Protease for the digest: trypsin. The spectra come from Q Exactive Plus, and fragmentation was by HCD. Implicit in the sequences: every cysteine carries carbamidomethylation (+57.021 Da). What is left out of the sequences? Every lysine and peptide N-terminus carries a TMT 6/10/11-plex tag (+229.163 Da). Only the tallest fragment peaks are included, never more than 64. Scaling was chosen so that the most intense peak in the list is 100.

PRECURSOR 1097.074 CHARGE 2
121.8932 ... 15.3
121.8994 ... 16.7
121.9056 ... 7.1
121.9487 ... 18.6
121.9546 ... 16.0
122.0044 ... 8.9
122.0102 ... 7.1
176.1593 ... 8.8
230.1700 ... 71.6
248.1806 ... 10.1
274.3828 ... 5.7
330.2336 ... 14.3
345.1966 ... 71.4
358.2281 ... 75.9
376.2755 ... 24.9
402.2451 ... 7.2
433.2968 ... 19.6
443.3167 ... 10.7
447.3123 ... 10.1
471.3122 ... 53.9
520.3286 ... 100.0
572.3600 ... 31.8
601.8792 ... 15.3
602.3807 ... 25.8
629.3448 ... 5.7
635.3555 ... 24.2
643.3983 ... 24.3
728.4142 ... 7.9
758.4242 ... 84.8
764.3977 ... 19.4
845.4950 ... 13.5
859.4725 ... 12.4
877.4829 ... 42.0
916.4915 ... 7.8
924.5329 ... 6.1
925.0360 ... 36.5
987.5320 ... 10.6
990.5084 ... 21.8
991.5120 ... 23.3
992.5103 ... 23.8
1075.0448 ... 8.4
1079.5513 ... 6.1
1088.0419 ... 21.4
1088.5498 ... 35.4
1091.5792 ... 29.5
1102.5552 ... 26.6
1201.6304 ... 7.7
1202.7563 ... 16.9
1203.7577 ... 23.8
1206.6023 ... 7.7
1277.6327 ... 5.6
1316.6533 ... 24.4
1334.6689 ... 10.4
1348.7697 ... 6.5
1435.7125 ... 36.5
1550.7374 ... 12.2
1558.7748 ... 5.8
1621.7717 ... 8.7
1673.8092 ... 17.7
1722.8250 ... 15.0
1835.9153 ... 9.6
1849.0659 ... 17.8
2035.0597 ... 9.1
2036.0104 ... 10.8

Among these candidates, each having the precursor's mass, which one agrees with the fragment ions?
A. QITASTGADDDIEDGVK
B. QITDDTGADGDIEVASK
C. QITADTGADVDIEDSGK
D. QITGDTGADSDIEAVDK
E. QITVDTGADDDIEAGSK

Pick C, QITADTGADVDIEDSGK. Tally of matched b and y ions: 9 for A, 7 for B, 29 for C, 8 for D and 9 for E.

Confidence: confident, 99%
Fragment annotation: 230.1700 = cleaved tag; 330.2336 = a1; 358.2281 = b1; 376.2755 = y1; 433.2968 = y2; 443.3167 = a2; 471.3122 = b2; 520.3286 = y3; 572.3600 = b3; 635.3555 = y4; 643.3983 = b4; 758.4242 = b5; 764.3977 = y5; 859.4725 = b6; 877.4829 = y6; 916.4915 = b7; 987.5320 = b8; 992.5103 = y7; 1088.5498 = precursor-NH3++; 1091.5792 = y8; 1102.5552 = b9; 1201.6304 = b10; 1206.6023 = y9; 1277.6327 = y10; 1316.6533 = b11; 1334.6689 = y11; 1435.7125 = y12; 1550.7374 = y13; 1558.7748 = b13; 1621.7717 = y14; 1673.8092 = b14; 1722.8250 = y15; 1835.9153 = y16